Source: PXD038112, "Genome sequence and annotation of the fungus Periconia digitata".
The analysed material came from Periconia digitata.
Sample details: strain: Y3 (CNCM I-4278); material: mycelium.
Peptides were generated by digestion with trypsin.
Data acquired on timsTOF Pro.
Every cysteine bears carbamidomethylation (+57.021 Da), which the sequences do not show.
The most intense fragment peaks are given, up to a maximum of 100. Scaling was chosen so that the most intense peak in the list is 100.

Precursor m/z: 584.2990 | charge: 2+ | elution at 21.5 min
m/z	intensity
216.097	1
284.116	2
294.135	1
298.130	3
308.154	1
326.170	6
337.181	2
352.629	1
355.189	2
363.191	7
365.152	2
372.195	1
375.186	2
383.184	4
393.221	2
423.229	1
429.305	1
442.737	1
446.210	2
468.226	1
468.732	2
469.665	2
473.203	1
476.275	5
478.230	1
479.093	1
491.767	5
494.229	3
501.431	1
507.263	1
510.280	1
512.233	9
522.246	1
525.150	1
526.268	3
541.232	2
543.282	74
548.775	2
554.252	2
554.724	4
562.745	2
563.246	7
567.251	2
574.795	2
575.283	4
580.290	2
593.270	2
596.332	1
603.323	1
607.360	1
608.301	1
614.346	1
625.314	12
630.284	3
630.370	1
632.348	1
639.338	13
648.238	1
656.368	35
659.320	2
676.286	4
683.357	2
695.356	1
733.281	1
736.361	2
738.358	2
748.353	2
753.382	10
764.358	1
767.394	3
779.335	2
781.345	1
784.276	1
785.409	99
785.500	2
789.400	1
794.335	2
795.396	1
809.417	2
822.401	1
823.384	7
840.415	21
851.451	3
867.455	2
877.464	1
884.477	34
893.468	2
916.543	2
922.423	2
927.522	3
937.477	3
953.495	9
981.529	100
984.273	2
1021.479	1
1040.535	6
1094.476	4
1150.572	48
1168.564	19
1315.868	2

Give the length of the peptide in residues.
A total of 11 residues.

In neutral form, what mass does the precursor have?
Applying (m/z − 1.00728) × 2 yields 1166.583 Da.

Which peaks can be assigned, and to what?
326.17: int(PVE), 442.74: y8++, 512.23: b5, 543.28: y5, 625.31: b6, 639.34: y6-NH3, 656.37: y6, 767.39: y7-H2O, 785.41: y7, 867.46: y8-NH3, 884.48: y8, 981.53: y9

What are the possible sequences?
ADPVELPAEAR (firm, 99%)
Likely also present: QSLSNYLSTR (2+), giving 216.10: b2, 753.38: y6, 840.42: y7, 953.50: y8, 1040.54: y9